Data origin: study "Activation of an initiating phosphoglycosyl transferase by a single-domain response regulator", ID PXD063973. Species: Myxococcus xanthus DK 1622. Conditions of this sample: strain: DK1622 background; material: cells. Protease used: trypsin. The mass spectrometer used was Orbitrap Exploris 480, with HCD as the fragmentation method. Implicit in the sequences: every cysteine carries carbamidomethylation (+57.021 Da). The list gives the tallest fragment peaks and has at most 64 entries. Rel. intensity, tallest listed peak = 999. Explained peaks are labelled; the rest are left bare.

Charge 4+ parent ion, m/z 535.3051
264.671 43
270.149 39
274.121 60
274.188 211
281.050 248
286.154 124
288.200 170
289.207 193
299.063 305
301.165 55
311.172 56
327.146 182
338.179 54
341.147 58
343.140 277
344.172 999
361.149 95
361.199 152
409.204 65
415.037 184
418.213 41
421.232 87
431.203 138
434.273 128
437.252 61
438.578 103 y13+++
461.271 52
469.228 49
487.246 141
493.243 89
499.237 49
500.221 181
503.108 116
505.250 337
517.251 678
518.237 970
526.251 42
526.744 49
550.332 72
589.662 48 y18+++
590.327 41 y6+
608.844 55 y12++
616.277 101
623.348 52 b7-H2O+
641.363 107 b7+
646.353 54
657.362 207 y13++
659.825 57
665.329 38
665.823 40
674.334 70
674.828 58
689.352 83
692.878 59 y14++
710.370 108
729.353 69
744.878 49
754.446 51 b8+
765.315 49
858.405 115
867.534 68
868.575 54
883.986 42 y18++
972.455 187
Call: TAAKPATIAPNVIKDGFGPAAK
Probability correct: 90%
PTMs: none
Elemental formula: C97H160N26O28
Matched intensity: 9%
Bonds covered: 6 of 21
From protein: Peptidase, M4 (Thermolysin) family (MXAN_2754, Q1D8Q2)
Organism: Myxococcus xanthus
Measured neutral mass: 2137.191 Da
Order not shown by the fragments: T1-K4, P5-T7, N11-G16, F17-K22